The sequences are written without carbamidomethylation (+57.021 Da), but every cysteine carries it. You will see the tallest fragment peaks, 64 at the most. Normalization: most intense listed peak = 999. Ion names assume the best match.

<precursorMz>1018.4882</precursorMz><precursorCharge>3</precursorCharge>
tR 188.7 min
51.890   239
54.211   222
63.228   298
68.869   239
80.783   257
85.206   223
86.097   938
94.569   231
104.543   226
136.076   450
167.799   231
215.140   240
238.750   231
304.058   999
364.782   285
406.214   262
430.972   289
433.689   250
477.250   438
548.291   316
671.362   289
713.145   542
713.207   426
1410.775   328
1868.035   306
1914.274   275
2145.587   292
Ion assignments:
| m/z | ion |
|---|---|
| 86.097 | L/I immonium |
| 136.076 | Y immonium |
| 406.214 | y3+ |
| 477.250 | y4+ |
| 548.291 | y5+ |
| 671.362 | b6+ |
Interpretation: ISLDELQEEIAELEDYVQSSDVAAMQK (toss-up)

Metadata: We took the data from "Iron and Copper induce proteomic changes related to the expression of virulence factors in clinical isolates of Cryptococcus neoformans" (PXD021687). Organism of origin: Cryptococcus neoformans VNI. Conditions of this sample: strain: clinical isolate 2807 (VNI); material: cytoplasmic protein extract of yeast cells; medium: minimal medium. Digestion protease: trypsin. The mass spectrometer used for acquisition was Q Exactive HF.